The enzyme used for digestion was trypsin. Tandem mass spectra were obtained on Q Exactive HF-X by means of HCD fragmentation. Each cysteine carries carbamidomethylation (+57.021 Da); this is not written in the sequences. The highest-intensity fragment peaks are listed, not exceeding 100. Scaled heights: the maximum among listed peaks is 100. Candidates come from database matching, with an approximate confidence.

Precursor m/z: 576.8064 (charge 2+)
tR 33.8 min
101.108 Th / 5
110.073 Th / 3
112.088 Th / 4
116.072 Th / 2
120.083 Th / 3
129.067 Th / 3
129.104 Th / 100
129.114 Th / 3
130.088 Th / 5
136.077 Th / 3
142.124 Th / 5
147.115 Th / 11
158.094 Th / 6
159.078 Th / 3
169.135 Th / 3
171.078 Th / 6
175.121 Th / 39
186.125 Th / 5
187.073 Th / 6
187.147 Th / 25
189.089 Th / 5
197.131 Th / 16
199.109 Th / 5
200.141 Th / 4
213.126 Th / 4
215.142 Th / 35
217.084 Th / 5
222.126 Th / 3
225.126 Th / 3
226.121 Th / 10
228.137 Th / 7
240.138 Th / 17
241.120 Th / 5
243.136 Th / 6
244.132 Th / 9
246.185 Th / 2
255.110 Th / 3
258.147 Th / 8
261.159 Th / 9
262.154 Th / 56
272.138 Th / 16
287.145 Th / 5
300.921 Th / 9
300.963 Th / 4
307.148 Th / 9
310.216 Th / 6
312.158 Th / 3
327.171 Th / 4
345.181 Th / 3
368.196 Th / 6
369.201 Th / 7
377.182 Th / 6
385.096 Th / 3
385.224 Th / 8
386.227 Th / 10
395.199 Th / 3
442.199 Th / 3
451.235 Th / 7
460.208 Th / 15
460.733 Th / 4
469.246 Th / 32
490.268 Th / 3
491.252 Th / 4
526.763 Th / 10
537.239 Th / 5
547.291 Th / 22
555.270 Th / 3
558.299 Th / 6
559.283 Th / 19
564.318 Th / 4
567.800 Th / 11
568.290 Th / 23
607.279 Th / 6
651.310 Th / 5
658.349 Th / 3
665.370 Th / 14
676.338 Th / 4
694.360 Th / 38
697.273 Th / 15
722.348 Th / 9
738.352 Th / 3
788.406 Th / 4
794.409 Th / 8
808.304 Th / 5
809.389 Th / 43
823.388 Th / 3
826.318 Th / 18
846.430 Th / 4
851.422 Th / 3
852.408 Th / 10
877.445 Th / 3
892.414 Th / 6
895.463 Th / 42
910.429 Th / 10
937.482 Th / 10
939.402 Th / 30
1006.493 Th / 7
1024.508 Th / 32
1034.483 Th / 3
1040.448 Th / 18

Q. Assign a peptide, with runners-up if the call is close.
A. {"KETETIFER": "99%"}

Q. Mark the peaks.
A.
mz,ion
175.121,y1
451.235,y3
564.318,y4
665.370,y5
794.409,y6
895.463,y7
1024.508,y8
258.147,b2
158.094,y1-NH3
547.291,y4-NH3
877.445,y7-H2O
1006.493,y8-H2O
240.138,b2-H2O
241.120,b2-NH3
101.108,a1
567.800,precursor-H2O²⁺
568.290,precursor-NH3²⁺
112.088,R-NH3 immonium
120.083,F immonium
129.114,R immonium

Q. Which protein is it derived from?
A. Glycosyl transferase family 1 (CKN69_01955, A0A2R7ZYX0, Carnobacterium divergens), residues 93 to 101.

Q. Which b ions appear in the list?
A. b2.

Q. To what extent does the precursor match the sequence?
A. Theoretical m/z = 576.7984, thus error = +13.9 ppm.